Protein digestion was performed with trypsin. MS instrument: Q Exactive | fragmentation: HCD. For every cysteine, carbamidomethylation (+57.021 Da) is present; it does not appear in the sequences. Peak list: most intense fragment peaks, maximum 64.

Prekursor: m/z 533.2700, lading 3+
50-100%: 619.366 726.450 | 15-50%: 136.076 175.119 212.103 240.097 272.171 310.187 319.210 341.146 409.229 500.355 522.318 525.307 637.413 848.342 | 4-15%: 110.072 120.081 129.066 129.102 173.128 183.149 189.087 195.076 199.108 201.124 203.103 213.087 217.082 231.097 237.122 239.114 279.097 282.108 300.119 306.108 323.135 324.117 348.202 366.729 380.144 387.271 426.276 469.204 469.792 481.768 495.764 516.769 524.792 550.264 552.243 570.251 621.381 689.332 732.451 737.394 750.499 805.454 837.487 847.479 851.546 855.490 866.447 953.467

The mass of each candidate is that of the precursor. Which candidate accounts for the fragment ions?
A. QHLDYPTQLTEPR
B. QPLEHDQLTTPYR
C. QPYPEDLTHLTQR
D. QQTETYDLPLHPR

D. Tally of matched b and y ions: 2 for A, 1 for B, 1 for C and 9 for D.

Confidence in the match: 99%
Fragment annotation:
m/z 110.072: immonium H
m/z 136.076: immonium Y
m/z 175.119: y1
m/z 203.103: int(TE-CO)
m/z 213.087: int(TE-H2O)
m/z 231.097: int(TE)
m/z 239.114: b2-H2O
m/z 240.097: b2-NH3
m/z 272.171: y2
m/z 279.097: int(YD)
m/z 310.187: y5^2
m/z 341.146: b3-NH3
m/z 348.202: int(PLH)
m/z 366.729: y6^2
m/z 380.144: int(TYD)
m/z 409.229: y3
m/z 469.204: b4-H2O
m/z 522.318: y4
m/z 570.251: b5-H2O
m/z 619.366: y5
m/z 732.451: y6
m/z 847.479: y7
m/z 848.342: b7-H2O
Probably mixed in: NPEPELLVR [z=2] - b2 212.103, y3 387.271, y4 500.355, y6 726.450, y7 855.490